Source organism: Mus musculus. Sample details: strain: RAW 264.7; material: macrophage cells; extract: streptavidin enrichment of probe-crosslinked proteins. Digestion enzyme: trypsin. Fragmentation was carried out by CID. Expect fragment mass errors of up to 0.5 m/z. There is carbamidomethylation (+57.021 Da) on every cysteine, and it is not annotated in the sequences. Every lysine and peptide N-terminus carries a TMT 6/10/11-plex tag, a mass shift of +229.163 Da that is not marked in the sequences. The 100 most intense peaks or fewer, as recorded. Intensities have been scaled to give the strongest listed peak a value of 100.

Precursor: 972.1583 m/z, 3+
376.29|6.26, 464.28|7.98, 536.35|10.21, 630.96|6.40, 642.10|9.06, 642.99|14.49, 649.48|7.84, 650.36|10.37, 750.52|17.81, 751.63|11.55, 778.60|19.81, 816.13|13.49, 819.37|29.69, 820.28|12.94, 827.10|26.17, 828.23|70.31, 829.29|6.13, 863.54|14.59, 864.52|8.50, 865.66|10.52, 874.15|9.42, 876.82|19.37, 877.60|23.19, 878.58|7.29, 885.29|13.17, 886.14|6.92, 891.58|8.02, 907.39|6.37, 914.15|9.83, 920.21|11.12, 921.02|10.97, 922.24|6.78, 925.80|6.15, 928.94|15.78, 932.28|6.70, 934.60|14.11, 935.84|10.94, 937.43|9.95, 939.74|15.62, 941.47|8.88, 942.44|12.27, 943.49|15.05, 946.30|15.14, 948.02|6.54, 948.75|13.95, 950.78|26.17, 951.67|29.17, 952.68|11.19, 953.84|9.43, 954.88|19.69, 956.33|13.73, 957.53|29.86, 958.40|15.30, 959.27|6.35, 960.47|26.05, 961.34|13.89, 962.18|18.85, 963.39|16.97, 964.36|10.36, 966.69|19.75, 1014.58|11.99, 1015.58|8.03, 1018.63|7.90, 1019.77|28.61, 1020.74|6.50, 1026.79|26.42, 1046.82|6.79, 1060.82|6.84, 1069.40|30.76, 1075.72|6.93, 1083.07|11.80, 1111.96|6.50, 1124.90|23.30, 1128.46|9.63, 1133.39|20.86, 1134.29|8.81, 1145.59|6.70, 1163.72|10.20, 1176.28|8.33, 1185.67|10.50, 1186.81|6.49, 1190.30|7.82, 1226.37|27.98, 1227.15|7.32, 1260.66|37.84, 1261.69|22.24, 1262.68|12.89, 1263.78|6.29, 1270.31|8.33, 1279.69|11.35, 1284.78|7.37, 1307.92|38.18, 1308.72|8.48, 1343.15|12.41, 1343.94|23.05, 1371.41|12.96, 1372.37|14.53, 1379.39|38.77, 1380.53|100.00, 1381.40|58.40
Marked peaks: y1 +K = 376.29; y2 +C = 536.35; y3 +L = 649.48; y4 +T = 750.52; y5 +L = 863.54; y8 +GNE(+21.98) = 1185.67; y9 +V = 1284.78; y12^2 +QLE = 828.23; y15^2 +HMD = 1019.77; y16^2 +V = 1069.40; y17^2 +Q = 1133.39; y18^2 +W = 1226.37; y19^2 +Y = 1307.92; b2 +AY = 464.28; b3 +W = 650.36; b4 +Q = 778.60; b5 +V = 877.60; b7 +HM = 1145.59; b8 +D = 1260.66; b8^2 = 630.96; b11^2 +QLE = 816.13; b12^2 +V = 865.66; b15^2 +GNE(+21.98) = 1026.79; b16^2 +L = 1083.07; b18^2 +TL = 1190.30; b19^2 +C = 1270.31; y6 or b6 = 1014.58; y5 13C = 864.52; b5 13C = 878.58; y8 13C = 1186.81; b8 13C = 1261.69
Proposed peptide: AYWQVHMDQLEVGNELTLCK with a sodium ion in place of a proton (+21.982 Da) (unlocalised) (90%)
Neutral mass: 2913.453 Da